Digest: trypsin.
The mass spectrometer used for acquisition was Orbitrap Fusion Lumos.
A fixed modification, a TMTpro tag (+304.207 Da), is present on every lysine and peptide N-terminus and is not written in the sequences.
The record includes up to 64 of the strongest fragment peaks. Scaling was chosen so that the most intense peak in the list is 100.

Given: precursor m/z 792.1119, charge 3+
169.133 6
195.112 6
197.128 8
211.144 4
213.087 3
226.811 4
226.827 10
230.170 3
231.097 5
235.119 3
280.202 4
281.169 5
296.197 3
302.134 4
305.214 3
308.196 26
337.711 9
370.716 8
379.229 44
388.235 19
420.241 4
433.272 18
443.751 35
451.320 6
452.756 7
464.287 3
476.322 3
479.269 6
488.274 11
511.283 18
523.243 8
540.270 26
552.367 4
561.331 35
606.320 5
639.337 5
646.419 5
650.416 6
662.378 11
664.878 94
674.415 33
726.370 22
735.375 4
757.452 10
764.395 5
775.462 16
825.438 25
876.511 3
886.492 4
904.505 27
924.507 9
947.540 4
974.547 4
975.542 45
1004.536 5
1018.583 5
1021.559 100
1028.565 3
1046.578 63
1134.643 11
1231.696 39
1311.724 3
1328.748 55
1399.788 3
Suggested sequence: QQLTEAAPPLPVVSVPHMR [high]
Intensity explained: 78%
Explained peaks: int PV-CO (169.133) | int PP (195.112) | int PV (197.128) | int PL (211.144) | int TE-H2O (213.087) | int TE (231.097) | int PH (235.119) | int PVV (296.197) | int TEA (302.134) | whole tag (305.214) | int PPL (308.196) | b1 (433.272) | y9²⁺ (511.283) | y4-NH3 (523.243) | y4 (540.270) | b2 (561.331) | y5 (639.337) | a3 (646.419) | y12²⁺ (664.878) | b3 (674.415) | y6 (726.370) | b4-H2O (757.452) | b4 (775.462) | y7 (825.438) | a5 (876.511) | b5-H2O (886.492) | b5 (904.505) | y8 (924.507) | a6 (947.540) | b6 (975.542) | y9-NH3 (1004.536) | a7 (1018.583) | y9 (1021.559) | b7-H2O (1028.565) | b7 (1046.578) | y10 (1134.643) | y11 (1231.696) | y12-NH3 (1311.724) | y12 (1328.748) | y13 (1399.788)